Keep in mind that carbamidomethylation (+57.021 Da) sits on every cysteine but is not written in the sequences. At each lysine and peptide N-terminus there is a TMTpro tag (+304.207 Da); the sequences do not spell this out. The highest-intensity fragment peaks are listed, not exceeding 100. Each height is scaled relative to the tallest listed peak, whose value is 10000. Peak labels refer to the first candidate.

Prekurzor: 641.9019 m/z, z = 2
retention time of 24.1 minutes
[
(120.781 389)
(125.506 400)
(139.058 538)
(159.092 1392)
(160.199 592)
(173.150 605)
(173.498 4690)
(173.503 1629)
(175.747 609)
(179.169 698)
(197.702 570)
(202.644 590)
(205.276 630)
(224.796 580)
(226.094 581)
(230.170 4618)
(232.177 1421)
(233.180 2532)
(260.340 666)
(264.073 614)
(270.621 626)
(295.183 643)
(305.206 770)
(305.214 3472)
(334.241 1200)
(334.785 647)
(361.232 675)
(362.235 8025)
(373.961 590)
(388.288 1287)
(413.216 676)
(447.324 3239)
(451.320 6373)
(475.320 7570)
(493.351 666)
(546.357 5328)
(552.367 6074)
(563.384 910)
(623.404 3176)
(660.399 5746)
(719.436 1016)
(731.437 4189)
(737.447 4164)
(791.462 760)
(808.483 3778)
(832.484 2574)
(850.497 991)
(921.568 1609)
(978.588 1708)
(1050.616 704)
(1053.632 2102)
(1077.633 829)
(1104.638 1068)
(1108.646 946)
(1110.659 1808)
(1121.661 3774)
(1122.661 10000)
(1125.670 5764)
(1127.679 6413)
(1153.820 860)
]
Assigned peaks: {"451.320": "y1", "552.367": "y2", "623.404": "y3", "737.447": "y4", "808.483": "y5", "921.568": "y6", "362.235": "b1", "475.320": "b2", "546.357": "b3", "660.399": "b4", "731.437": "b5", "832.484": "b6", "719.436": "y4-H2O", "791.462": "y5-NH3", "334.241": "a1", "447.324": "a2", "305.214": "cleaved tag"}
Proposed peptide: GIANATK, 0.99
Modifications: only the fixed ones | Elemental formula: C44[13C]14H101N11[15N]4O16 | Matched intensity: 50% | Bonds covered: 6 of 6 | Protein: NADH dehydrogenase [ubiquinone] 1 alpha subcomplex subunit 9, mitochondrial (Ndufa9, Q5BK63) | Protein positions: 248-254 | Protein's organism: Rattus norvegicus

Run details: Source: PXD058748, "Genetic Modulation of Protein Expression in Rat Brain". The biological material was derived from Rattus norvegicus. Conditions of this sample: material: whole brain. The sample was digested using trypsin. The instrument in this experiment was Orbitrap Fusion; ions were fragmented by HCD.